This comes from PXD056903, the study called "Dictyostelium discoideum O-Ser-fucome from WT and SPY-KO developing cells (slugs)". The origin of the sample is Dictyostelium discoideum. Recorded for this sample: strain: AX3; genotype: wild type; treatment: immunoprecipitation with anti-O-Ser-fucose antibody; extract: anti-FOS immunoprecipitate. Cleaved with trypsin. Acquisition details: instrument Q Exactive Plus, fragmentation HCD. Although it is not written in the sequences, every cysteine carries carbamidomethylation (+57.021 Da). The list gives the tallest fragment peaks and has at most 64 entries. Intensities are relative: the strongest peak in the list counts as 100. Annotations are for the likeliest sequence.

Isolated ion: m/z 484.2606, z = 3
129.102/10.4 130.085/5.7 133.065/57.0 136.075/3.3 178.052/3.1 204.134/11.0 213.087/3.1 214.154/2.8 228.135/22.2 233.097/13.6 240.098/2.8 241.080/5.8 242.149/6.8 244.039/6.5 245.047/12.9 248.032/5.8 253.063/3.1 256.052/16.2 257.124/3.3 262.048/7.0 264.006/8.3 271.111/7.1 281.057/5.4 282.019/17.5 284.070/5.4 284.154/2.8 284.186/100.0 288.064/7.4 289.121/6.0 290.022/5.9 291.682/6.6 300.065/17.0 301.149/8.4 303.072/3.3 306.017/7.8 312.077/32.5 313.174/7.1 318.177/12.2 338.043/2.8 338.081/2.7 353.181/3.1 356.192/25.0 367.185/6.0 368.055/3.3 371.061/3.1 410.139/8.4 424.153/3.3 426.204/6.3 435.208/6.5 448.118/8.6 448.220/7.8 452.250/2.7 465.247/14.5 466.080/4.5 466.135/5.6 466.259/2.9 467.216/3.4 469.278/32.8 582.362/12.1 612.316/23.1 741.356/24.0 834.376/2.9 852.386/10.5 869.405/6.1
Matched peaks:
204.134,y2 +GK
318.177,y3 +N
465.247,y4 +F
612.316,y5 +F
741.356,y6 +E
869.405,y7 +Q
435.208,y7++
228.135,b2 +VQ
356.192,b3 +Q
469.278,b4 +L
582.362,b5 +L
129.102,y1-H2O
130.085,y1-NH3
301.149,y3-NH3
448.220,y4-NH3
852.386,y7-NH3
426.204,y7-H2O++
452.250,b4-NH3
Best candidate: VQQLLQEFFNGK
P(correct): 99%
Monoisotopic mass: 1449.7616 Da
Share of listed intensity explained: 35%
Protein match: Heat shock cognate 70 kDa protein 1 (hspB, P36415)
Location: 344-355
Neutral mass: 1449.760 Da
Stretches of unproven order: V1-Q2, G11-K12